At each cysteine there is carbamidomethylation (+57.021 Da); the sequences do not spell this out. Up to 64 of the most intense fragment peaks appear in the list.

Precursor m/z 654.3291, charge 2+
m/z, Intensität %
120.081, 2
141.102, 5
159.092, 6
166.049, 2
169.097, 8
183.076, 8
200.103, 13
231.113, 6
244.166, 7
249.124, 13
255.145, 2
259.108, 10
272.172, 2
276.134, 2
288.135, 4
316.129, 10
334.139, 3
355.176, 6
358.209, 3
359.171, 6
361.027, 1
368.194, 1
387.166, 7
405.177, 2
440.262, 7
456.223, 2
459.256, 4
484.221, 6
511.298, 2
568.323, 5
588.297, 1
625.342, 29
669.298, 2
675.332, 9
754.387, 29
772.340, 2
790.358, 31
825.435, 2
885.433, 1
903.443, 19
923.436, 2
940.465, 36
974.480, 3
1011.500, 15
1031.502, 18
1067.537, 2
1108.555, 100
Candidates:
  AQPAWEGGAPAPR (prob. 0.99)
Mods: none; Molecular formula: C58H86N18O17; Precursor mass error: +1.4 ppm; Cleavages seen: 9 of 12; Stretches of unproven order: A1-Q2, P10-A11, P12-R13
Annotation: 272.172 is y2+; 440.262 is y4+; 511.298 is y5+; 568.323 is y6+; 625.342 is y7+; 754.387 is y8+; 940.465 is y9+; 1011.500 is y10+; 1108.555 is y11+; 200.103 is b2+; 368.194 is b4+; 255.145 is y2-NH3+; 923.436 is y9-NH3+; 183.076 is b2-NH3+; 141.102 is PA-CO internal; 169.097 is PA internal; 288.135 is WE-CO internal; 316.129 is WE internal; 355.176 is PAW internal; 387.166 is AWE internal; 484.221 is PAWE internal; 159.092 is imm. W

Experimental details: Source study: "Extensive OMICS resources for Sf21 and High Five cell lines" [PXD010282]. Organisms in this study: Spodoptera frugiperda and Trichoplusia ni. Sample conditions: strain: High Five; material: cells; extract: tryptic peptides, high pH reversed-phase prefractionated; method: MaxQuant Andromeda peak list, HCD FTMS. Protease for the digest: trypsin. Note that fragments of known charge are reported as if singly charged.